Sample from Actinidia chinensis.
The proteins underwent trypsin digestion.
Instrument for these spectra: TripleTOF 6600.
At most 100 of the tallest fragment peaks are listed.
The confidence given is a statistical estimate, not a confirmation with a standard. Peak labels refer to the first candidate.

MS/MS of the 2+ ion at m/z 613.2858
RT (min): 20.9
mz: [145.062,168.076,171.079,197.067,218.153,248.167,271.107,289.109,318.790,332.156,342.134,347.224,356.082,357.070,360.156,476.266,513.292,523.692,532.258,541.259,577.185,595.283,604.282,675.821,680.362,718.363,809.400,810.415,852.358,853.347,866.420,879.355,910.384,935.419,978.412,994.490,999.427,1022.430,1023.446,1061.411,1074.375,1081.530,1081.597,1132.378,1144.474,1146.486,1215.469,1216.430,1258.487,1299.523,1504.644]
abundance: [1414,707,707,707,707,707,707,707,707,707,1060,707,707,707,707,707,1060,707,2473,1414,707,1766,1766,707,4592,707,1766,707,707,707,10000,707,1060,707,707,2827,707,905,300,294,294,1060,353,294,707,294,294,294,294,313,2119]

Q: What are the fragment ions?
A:
| m/z | ion |
|---|---|
| 347.224 | y3 |
| 476.266 | y4 |
| 680.362 | y6 |
| 809.400 | y7 |
| 866.420 | y8 |
| 994.490 | y10 |
| 1081.530 | y11 |
| 541.259 | y11(2+) |
| 145.062 | b2 |
| 289.109 | b4 |
| 360.156 | b5 |
| 879.355 | b10 |
| 978.412 | b11 |
| 532.258 | y11-H2O(2+) |
| 271.107 | b4-H2O |
| 332.156 | a5 |
| 604.282 | parent-H2O(2+) |

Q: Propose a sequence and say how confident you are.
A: GSSGAGEGFEVTK 99%

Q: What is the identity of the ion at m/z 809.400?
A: At m/z 809.400: y7, corresponding to the last 7 residues (EGFEVTK), charge 1+.

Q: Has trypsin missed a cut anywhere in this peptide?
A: Count: 0.

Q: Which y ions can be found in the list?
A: y3, y4, y6, y7, y8, y10 and y11.

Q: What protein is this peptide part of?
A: Developmentally-regulated G-protein (CEY00_Acc22328, A0A2R6PT81), residues 47 to 59; number of other genes with the same peptide: 1.